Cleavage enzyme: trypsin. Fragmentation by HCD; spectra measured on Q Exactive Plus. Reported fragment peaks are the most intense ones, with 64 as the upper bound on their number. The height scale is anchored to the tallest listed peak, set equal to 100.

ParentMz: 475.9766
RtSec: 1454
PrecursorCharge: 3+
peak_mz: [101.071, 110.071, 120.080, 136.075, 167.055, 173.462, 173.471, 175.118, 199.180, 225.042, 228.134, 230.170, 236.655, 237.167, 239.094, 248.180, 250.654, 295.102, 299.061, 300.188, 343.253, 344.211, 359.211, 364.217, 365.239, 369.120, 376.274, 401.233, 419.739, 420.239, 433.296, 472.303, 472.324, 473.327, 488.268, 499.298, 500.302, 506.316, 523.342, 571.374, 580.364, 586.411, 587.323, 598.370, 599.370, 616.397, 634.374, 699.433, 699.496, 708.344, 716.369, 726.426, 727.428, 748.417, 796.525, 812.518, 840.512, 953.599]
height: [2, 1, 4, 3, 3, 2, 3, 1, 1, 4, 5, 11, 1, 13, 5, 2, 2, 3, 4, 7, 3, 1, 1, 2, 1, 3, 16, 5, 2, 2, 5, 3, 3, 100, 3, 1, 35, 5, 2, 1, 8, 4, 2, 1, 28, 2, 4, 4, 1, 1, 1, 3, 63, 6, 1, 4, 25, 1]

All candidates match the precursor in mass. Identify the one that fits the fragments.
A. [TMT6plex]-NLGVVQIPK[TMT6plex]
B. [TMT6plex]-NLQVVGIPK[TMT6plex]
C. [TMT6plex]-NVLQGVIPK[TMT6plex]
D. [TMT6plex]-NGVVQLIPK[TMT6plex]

D, [TMT6plex]-NGVVQLIPK[TMT6plex]. Matched b and y fragment ions: 7 for A, 7 for B, 7 for C and 12 for D.

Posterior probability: 0.99
What each peak is: Q immonium at 101.07, int(VQ) at 228.13, whole tag at 230.17, y2^2 at 237.17, b1 at 344.21, y1 at 376.27, b2 at 401.23, a3 at 472.30, y2 at 473.33, b3 at 500.30, a4 at 571.37, y3 at 586.41, b4 at 599.37, a5 at 699.43, y4 at 699.50, b5 at 727.43, a6 at 812.52, b6 at 840.51, b7 at 953.60